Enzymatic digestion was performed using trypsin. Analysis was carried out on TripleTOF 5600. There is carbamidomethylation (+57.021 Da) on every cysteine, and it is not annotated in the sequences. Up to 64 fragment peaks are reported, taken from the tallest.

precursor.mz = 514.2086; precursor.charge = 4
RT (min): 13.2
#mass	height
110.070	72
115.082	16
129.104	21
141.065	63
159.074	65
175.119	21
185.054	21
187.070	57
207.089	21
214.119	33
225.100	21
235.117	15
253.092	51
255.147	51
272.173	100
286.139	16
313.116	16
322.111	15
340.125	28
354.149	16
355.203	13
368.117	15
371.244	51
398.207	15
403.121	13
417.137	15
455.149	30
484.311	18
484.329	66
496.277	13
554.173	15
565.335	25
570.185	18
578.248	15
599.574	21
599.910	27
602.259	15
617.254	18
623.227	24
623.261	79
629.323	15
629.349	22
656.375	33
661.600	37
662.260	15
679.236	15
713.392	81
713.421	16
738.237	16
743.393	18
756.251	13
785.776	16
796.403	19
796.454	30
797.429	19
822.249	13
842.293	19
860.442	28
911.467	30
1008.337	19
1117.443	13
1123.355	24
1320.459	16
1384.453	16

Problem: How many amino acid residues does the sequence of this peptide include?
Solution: Number of residues: 19.

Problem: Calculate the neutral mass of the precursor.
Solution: 2052.805 Da, from (m/z − 1.00728) × 4.

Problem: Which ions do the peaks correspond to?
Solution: 175.119 y1 +R; 272.173 y2 +P; 371.244 y3 +V; 484.329 y4 +I; 656.375 y6 +GD; 713.392 y7 +G; 860.442 y8 +M[+15.9949]; 599.574 y16+++; 623.261 y17+++ +A; 661.600 y18+++ +D; 187.070 b2 +AD; 842.293 b16++; 255.147 y2-NH3; 911.467 y9-CH4SO; 159.074 a2; 207.089 internal HS-H2O; 225.100 internal HS; 253.092 internal DH; 286.139 internal GDI; 340.125 internal DHS; 110.070 H immonium; 599.910 y16+++ isotope

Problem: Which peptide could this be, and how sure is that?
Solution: ADADDDHSDHDM[+15.9949]GGDIVPR
Confidence: 99%

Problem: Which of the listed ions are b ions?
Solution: b2 and b16.

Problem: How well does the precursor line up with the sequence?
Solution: Using the theoretical m/z of 514.2093, one obtains an error of -1.3 ppm.